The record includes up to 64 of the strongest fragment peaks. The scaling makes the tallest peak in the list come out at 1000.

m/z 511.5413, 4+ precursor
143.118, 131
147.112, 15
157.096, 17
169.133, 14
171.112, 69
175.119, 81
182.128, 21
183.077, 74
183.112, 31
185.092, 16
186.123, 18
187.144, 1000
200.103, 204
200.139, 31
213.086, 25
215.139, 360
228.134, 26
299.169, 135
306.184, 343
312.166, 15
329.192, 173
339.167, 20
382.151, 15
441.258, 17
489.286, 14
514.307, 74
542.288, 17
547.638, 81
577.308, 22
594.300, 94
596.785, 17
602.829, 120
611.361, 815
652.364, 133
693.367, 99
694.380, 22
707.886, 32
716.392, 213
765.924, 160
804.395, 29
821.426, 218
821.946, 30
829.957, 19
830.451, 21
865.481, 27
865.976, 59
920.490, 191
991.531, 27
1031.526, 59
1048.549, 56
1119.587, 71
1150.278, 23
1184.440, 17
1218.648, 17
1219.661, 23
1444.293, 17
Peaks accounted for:
y1 +R 175.119
y3 +PG 329.192
y5 +GK 514.307
y6 +P 611.361
y6++ 306.184
y10 991.531
y12++ +GR 602.829
y13++ +V 652.364
y14++ +Q 716.392
y15++ +V 765.924
y16++ +Q 829.957
y17++ +A 865.481
b2 +TL 215.139
y3-NH3 312.166
b14-H2O++ 707.886
a2 187.144
int(VA-CO) 143.118
int(VG) 157.096
int(VA) 171.112
int(PD-CO) 185.092
int(GK) 186.123
int(AQ) 200.103
int(QV-CO) 200.139
int(PD) 213.086
int(QV) 228.134
int(VAQ) 299.169
int(QVGR) 441.258
y16++ iso1 830.451
Proposed peptide: TLVAQVQVGRPAPDPGKPGR, 98%
Molecular formula: C89H151N29O26
Theoretical neutral mass: 2042.1385 Da
Error: -1.2 ppm
Share of listed intensity explained: 76%
Bond coverage: 12 of 19

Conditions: Sample species: Homo sapiens. For these spectra the fragmentation method was HCD.